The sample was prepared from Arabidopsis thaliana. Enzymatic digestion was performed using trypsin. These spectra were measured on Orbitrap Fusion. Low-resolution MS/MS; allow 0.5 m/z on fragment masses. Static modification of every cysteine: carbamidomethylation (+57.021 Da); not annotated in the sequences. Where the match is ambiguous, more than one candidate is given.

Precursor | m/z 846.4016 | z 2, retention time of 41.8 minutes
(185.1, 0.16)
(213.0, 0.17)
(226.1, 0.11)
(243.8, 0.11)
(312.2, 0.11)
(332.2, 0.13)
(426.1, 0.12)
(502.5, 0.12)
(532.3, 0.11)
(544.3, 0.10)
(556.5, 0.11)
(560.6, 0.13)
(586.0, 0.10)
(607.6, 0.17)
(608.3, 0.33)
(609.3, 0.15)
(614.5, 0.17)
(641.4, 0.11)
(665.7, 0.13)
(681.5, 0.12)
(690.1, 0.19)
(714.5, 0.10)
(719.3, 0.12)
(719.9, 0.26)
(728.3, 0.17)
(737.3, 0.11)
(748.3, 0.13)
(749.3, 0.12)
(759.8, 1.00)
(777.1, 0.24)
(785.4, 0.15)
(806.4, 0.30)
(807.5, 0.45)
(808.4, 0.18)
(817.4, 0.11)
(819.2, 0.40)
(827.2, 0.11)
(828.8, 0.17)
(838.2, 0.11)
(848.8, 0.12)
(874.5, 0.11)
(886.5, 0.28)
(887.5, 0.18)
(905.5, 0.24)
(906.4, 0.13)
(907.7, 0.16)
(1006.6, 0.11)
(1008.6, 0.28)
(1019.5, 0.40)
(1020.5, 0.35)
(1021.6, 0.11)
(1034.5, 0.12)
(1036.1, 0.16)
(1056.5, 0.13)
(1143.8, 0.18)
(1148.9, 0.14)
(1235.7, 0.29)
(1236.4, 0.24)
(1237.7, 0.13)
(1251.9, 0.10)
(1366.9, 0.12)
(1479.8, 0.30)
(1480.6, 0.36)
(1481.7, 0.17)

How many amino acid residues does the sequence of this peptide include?
The peptide has 14 residues.

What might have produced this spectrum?
IVDESENVSYAYFR
ID confidence: 99%

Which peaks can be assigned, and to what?
mz,ion
185.1,a(2)
544.3,b(5)
719.3,y(5)
806.4,y(6)
886.5,b(8)
905.5,y(7)
906.4,y(7) isotope
1019.5,y(8)
1235.7,y(10)
1479.8,y(12)

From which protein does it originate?
Probable inactive heme oxygenase 2, chloroplastic (HO2, O48722), residues 150 to 163; it is shared, with other genes numbering 2.

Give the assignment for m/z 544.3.
The signal at m/z 544.3 is annotated b(5): the first 5 residues (IVDES), charge 1+.